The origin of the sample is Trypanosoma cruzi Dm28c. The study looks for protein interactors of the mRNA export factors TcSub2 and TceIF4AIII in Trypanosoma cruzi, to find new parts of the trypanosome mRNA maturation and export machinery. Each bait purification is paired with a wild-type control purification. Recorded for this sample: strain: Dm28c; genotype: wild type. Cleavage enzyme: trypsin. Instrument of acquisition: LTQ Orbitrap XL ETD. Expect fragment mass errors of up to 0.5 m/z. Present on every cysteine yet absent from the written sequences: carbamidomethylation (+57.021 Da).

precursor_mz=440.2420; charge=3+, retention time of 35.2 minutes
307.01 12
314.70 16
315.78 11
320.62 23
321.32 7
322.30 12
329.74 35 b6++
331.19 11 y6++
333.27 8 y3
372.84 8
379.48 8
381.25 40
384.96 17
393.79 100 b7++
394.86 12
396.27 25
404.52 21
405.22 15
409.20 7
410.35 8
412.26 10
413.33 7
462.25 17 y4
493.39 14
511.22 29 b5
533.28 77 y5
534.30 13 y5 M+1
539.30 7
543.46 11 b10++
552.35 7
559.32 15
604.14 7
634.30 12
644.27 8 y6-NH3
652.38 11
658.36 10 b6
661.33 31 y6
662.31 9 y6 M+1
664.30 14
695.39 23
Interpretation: GRPISFQAEVSK
ID confidence: very high
PTMs: none
Formula: C58H95N17O18
Monoisotopic mass: 1317.7041 Da
Mass error: +0.1 ppm
Intensity explained: 49%
Backbone bonds with an ion: 6 of 11
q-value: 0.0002
Protein: Lipophosphoglycan biosynthetic protein (TCDM_03038, V5BKG0)
Protein positions: 35-46
Species: Trypanosoma cruzi
Observed mass: 1317.704 Da
Order not fixed by the main ion series: G1-S5, S11-K12